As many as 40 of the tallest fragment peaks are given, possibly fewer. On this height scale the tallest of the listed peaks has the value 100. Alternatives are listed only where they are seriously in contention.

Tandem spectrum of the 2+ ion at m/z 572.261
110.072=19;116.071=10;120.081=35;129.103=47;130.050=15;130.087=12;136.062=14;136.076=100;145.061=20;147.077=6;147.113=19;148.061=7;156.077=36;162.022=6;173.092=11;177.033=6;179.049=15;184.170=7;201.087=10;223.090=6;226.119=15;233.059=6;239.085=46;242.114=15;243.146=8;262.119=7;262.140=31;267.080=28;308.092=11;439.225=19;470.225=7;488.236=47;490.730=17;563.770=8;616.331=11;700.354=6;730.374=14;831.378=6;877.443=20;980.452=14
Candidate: YCFNKPEDK
P(correct): 99%
Theoretical neutral mass: 1142.5066 Da
Bonds covered: 7 of 8
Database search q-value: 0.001
From protein: Ubiquitin-ribosomal protein eS31 fusion protein (Rps27a, P62983)
Protein positions: 148-156
Species: Mus musculus
Order not fixed by the main ion series: P6-E7
Explained peaks:
- imm. Y, 136.076
- y1-H2O, 129.103
- y4, 488.236
- a2, 239.085
- imm. F, 120.081
- y2, 262.140
- b2, 267.080
- y7, 877.443
- y1, 147.113
- y7^2, 439.225
- y8^2, 490.730
- y6, 730.374
- y8, 980.452
- y1-NH3, 130.087
- y5, 616.331
- internal NK, 243.146
- y4-H2O, 470.225
- internal FN, 262.119

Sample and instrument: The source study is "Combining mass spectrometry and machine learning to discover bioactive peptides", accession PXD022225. Sample organism: Mus musculus. The sample: material: liver; strain: C57BL/KS; genotype: Lepr db/+; health: lean control; time: age 15 weeks. Keep in mind that nobody digested this sample with a protease before measuring it. Fragmentation used: HCD.